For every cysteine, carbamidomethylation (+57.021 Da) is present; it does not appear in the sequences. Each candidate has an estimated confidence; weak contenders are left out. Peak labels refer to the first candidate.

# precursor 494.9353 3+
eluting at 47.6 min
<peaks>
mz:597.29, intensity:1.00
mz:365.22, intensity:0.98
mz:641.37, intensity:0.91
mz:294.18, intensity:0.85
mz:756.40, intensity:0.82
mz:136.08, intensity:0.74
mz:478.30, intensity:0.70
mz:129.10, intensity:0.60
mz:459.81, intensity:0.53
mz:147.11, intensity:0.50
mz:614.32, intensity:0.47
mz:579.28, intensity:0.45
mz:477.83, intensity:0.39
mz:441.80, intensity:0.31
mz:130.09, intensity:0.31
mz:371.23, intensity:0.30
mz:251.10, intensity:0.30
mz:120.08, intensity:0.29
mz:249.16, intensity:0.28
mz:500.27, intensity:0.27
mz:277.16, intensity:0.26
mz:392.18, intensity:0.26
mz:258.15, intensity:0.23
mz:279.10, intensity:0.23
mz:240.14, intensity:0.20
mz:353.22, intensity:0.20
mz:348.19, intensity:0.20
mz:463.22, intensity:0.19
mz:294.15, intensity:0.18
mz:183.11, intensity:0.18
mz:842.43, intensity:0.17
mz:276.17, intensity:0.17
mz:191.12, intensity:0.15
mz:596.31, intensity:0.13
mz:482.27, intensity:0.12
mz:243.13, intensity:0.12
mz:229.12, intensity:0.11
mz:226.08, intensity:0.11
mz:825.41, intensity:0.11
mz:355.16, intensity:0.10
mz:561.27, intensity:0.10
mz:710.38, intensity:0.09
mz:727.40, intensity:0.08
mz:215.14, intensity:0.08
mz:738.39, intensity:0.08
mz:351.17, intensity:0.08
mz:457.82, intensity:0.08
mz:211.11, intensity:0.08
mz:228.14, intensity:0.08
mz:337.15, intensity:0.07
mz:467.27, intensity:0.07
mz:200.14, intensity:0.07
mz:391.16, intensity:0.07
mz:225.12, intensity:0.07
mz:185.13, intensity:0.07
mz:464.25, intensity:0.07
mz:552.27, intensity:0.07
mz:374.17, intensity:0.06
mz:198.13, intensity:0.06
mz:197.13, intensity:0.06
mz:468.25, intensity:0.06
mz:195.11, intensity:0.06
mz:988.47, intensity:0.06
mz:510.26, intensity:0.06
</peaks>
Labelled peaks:
F immonium 120.08
y1-H2O 129.10
y1-NH3 130.09
Y immonium 136.08
y1 147.11
y3^2 183.11
internal LA 185.13
internal NL-CO 200.14
internal EL-CO 215.14
internal EL-H2O 225.12
internal NL 228.14
internal LD 229.12
b2-H2O 240.14
internal EL 243.13
internal DY-CO 251.10
b2 258.15
y2-H2O 276.17
y2-NH3 277.16
internal DY 279.10
y2 294.18
y3-NH3 348.19
b3-H2O 353.22
y3 365.22
b3 371.23
internal LDY 392.18
internal DYLA 463.22
y4 478.30
b4-H2O 482.27
b4 500.27
b5-H2O 596.31
b5-NH3 597.29
b5 614.32
y5 641.37
b6-NH3 710.38
b6 727.40
y6-H2O 738.39
y6 756.40
b7-NH3 825.41
b7 842.43
b8-NH3 988.47
ID: KELENLDYLAFK
Chance of being right: 99%
Other candidates: -
PTMs: none; Monoisotopic mass: 1481.7766 Da; Backbone bonds with an ion: 10 of 11; From protein: Catenin alpha-3 (CTNNA3, Q9UI47); Location: 179-190; Organism: Homo sapiens

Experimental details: Sample species: Homo sapiens. Fragmented by HCD.